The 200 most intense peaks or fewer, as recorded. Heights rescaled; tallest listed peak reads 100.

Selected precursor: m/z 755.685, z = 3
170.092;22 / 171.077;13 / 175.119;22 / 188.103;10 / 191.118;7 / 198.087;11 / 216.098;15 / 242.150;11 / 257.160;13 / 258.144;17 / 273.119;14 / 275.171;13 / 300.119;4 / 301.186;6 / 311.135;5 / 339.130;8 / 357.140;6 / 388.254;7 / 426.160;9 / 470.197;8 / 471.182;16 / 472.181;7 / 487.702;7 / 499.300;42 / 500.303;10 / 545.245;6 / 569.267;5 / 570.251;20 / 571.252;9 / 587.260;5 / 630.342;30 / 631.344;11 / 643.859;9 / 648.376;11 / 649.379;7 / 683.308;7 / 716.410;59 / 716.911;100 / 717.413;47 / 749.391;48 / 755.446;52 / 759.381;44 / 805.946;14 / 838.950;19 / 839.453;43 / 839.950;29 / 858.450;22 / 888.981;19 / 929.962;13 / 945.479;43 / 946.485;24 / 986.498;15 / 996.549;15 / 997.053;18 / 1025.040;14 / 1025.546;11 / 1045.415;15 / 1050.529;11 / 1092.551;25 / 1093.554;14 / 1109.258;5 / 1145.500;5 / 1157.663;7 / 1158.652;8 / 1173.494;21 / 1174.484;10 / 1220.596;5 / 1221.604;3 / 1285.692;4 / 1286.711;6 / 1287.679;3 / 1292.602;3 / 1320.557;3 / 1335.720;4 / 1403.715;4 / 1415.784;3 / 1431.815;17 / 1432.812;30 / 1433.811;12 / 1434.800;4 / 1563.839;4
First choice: AREGMGQDEAQFSVEMPLGGR (firm)
Mods: none
Chemical formula: C93H149N29O33S2
Calculated mass: 2264.0314 Da
Explained intensity: 28%
Cleavages seen: 10 of 20
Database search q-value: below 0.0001
Order not fixed by the main ion series: A1-M5, G6-E9, P17-G20
Fragment matches: [(170.092, "b3-H2O 2+"), (175.119, "y1"), (487.702, "b9 2+"), (499.300, "y5"), (500.303, "y5 iso1"), (545.245, "b5"), (587.260, "b11 2+"), (630.342, "y6"), (631.344, "y6 iso1"), (759.381, "y7"), (858.450, "y8"), (945.479, "y9"), (946.485, "y9 iso1"), (1092.551, "y10"), (1093.554, "y10 iso1"), (1145.500, "a11"), (1173.494, "b11"), (1220.596, "y11"), (1221.604, "y11 iso1"), (1320.557, "b12")]

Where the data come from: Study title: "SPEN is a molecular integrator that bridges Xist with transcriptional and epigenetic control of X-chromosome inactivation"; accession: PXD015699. The sample material stems from Mus musculus. The sample: material: nuclear extract; extract: GFP-trap immunoprecipitate. For digestion, trypsin was used. MS2 spectra: HCD, acquired on Q Exactive HF-X.